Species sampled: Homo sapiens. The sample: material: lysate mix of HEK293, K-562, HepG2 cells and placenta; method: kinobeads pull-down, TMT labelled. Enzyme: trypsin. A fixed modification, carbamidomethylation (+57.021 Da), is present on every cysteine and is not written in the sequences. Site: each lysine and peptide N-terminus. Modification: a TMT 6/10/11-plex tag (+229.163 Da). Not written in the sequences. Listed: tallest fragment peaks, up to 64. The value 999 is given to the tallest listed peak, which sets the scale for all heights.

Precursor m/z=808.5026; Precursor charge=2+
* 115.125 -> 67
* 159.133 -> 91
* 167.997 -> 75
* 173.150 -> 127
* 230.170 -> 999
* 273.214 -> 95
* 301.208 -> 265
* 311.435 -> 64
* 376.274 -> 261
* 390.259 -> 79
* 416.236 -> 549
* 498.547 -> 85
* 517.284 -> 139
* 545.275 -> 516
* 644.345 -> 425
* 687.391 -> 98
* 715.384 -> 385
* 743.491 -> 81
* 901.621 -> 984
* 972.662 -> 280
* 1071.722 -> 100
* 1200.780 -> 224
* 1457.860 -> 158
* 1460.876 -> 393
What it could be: {"ADEVAPAKK": "almost certain"}
Elemental formula: C64[13C]12H129N14[15N]3O20
Theoretical neutral mass: 1614.9913 Da
Mass error: -0.4 ppm
Intensity explained: 81%
Cleavages seen: 6 of 8
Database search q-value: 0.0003
Protein match: ATP-citrate synthase (ACLY, P53396)
Neutral mass: 1614.991 Da
Peak identities:
ion	m/z
y1	376.274
y4	901.621
y5	972.662
y6	1071.722
y7	1200.780
b1	301.208
b2	416.236
b3	545.275
b4	644.345
b5	715.384
a1	273.214
a3	517.284
a5	687.391
tag ion	230.170